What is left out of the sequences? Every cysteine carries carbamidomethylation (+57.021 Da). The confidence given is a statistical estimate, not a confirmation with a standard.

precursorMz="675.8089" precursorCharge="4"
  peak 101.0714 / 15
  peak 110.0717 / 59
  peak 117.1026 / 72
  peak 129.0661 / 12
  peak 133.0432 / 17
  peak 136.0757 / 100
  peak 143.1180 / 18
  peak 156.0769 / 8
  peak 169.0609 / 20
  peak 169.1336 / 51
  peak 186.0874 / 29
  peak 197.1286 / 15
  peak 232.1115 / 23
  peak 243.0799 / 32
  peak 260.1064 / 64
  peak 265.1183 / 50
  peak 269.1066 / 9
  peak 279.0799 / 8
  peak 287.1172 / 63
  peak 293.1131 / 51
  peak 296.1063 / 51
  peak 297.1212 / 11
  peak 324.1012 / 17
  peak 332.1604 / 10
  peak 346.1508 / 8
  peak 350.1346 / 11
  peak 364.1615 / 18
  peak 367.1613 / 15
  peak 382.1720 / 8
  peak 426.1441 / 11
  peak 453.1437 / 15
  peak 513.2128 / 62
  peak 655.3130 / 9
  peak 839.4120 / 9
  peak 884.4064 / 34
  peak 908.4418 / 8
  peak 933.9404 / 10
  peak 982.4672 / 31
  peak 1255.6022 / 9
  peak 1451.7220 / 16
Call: VCYEGQPVGEFIRCLQNHPEHM (90%)
Chemical formula: C116H174N34O35S3 | Mass error: +0.8 ppm | Share of listed intensity explained: 75% | Cleavages seen: 6 of 21 | Protein match: Glycerol-3-phosphate dehydrogenase [NAD(+)], cytoplasmic (Gpd1, P13707) | Taxon: Mus musculus | Stretches of unproven order: V1-C2, Y3-Q6, G9-H18, P19-E20, H21-M22
Ion assignments: y2+ (287.1172), y4+ (513.2128), y14++ (884.4064), y15++ (933.9404), y16++ (982.4672), y16+++ (655.3130), b2+ (260.1064), y2-H2O+ (269.1066), a2+ (232.1115), internal-PV-CO (169.1336), internal-GQ (186.0874), internal-PV (197.1286), internal-YE-CO (265.1183), internal-YE (293.1131), internal-CY-CO (296.1063), internal-CY (324.1012), internal-HPE-H2O (346.1508), internal-YEG (350.1346), internal-HPE (364.1615), internal-CYE (453.1437), Q immonium (101.0714), H immonium (110.0717), C(cam) immonium (133.0432), Y immonium (136.0757)

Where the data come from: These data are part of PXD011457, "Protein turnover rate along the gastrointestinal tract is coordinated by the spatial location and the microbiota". Sample: Mus musculus. Sample conditions: fraction: SAX fraction pH 3. Peptides were produced with trypsin as the protease. Dissociation method: HCD.